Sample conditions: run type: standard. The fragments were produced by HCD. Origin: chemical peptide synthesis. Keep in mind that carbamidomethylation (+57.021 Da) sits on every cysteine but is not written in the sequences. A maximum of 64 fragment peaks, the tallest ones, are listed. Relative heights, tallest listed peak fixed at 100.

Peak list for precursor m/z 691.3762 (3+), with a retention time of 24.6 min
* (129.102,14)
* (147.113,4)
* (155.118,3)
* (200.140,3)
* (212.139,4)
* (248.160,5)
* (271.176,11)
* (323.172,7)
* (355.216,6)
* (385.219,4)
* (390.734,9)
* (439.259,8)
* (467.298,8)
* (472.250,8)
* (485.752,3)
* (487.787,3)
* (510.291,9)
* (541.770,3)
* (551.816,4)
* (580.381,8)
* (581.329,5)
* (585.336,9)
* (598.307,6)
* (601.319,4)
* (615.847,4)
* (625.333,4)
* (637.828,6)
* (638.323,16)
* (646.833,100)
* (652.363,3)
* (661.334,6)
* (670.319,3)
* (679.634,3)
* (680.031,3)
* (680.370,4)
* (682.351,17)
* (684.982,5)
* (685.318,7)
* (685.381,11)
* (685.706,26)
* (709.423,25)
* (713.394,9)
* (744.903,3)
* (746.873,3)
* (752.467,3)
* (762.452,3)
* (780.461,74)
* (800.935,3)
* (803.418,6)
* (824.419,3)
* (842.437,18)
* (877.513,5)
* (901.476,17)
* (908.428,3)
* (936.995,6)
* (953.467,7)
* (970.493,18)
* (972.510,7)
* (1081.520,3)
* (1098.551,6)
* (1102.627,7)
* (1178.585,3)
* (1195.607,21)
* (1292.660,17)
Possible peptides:
* KAAPVLEAPPQQEQLSHTK (almost certain)
PTMs: none
Molecular formula: C91H150N26O29
Calculated monoisotopic mass: 2071.1062 Da
Explained intensity: 90%
Cleavages seen: 17 of 18
Peak assignments: 129.102 (y1-H2O), 147.113 (y1), 200.140 (b2), 248.160 (y2), 271.176 (b3), 323.172 (int PPQ), 355.216 (b7²⁺), 385.219 (y3), 390.734 (b8²⁺), 439.259 (b9²⁺), 467.298 (b5), 472.250 (y4), 485.752 (y8²⁺), 487.787 (b10²⁺), 510.291 (int PVLEA), 551.816 (b11²⁺), 580.381 (b6), 585.336 (y5), 598.307 (y10²⁺), 601.319 (y16³⁺), 615.847 (b12²⁺), 637.828 (y11-H2O²⁺), 638.323 (y11-NH3²⁺), 646.833 (y11²⁺), 680.370 (b13²⁺), 682.351 (y12²⁺), 685.706 (prec-NH3³⁺), 709.423 (b7), 713.394 (y6), 746.873 (y13²⁺), 752.467 (a8), 762.452 (b8-H2O), 780.461 (b8), 800.935 (b15²⁺), 803.418 (y14²⁺), 824.419 (y7-H2O), 842.437 (y7), 877.513 (b9), 901.476 (y16²⁺), 936.995 (y17²⁺), 953.467 (y8-NH3), 970.493 (y8), 972.510 (y18²⁺), 1081.520 (y9-NH3), 1098.551 (y9), 1102.627 (b11), 1178.585 (y10-NH3), 1195.607 (y10), 1292.660 (y11)